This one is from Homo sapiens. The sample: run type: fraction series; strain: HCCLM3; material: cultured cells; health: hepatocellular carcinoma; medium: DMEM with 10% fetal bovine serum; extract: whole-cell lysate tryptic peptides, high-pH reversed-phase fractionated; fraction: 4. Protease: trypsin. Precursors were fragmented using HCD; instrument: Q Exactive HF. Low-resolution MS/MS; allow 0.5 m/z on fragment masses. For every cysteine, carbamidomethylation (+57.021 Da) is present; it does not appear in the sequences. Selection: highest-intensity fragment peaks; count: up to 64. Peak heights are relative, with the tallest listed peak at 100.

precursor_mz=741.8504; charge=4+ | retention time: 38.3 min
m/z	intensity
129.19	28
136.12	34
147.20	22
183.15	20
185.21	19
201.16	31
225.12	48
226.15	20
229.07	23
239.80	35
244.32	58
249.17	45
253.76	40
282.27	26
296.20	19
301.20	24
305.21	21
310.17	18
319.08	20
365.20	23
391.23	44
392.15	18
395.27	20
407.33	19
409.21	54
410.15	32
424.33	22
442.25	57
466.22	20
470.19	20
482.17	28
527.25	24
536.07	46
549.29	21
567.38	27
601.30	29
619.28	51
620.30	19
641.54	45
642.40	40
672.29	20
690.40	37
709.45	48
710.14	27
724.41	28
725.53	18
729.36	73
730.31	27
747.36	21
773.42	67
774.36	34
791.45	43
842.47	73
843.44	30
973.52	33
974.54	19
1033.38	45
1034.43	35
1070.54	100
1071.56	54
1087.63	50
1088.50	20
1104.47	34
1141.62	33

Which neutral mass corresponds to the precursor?
Multiplying (m/z − 1.00728) by 4 gives a neutral mass of 2963.372 Da.

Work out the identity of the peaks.
147.20 is y1; 305.21 is y3; 442.25 is y4; 642.40 is y6; 729.36 is y7; 365.20 is y7^2; 842.47 is y8; 973.52 is y9; 1070.54 is y10; 1141.62 is y11; 1087.63 is y21^2; 225.12 is b2; 409.21 is b4; 253.76 is b5^2; 619.28 is b6; 310.17 is b6^2; 690.40 is b7; 791.45 is b8; 129.19 is y1-H2O; 424.33 is y4-H2O; 391.23 is b4-H2O; 773.42 is b8-H2O; 601.30 is b6-H2O or b12^2; 672.29 is b7-H2O or y13^2; 620.30 is b6+i; 730.31 is y7+i; 774.36 is b8-H2O+i; 843.44 is y8+i; 974.54 is y9+i; 1071.56 is y10+i

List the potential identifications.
{"HSPSPIATPPSQSSSCSDAPMLSTVHSAK": "99%"}

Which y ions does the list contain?
y1, y3, y4, y6, y7, y8, y9, y10, y11 and y21.